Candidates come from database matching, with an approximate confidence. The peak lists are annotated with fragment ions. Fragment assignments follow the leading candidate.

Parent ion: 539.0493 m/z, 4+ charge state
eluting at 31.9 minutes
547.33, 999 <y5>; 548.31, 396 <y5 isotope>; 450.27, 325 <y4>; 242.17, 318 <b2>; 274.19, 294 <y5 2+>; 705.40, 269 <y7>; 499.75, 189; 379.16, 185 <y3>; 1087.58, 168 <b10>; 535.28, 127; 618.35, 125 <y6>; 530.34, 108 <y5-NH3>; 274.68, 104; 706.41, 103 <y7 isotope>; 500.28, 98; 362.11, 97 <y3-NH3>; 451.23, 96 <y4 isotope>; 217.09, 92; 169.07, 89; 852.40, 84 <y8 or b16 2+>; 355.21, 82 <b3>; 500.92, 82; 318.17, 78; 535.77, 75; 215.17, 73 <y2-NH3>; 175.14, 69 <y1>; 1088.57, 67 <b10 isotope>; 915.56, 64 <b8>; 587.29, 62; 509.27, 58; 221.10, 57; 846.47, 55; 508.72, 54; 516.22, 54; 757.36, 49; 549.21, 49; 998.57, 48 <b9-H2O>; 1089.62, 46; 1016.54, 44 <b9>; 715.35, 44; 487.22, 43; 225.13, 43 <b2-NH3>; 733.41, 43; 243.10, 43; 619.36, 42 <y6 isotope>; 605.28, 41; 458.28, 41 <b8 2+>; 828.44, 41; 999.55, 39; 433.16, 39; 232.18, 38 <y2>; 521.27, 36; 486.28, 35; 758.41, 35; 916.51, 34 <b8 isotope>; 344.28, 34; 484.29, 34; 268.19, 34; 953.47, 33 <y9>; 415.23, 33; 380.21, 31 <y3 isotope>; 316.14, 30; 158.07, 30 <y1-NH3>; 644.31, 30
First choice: LQIKPYTATALTFSAPAFGR (99%)
Precursor mass error: +0.0 ppm
Cleavages seen: 13 of 19
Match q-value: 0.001
Precursor neutral mass: 2152.168 Da

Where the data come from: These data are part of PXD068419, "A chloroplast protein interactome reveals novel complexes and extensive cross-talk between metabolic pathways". Source species: Chlamydomonas reinhardtii. The sample: material: cells; genotype: expressing Venus-3xFLAG-tagged chloroplast protein; treatment: anti-FLAG affinity purification; medium: TP medium, air bubbling, 150 umol photons m-2 s-1 light; extract: FLAG pull-down eluate, in-gel tryptic digest. The enzyme used for digestion was trypsin. Acquisition was done on Orbitrap Fusion Lumos. MS2 resolution: low (0.5 m/z tolerance).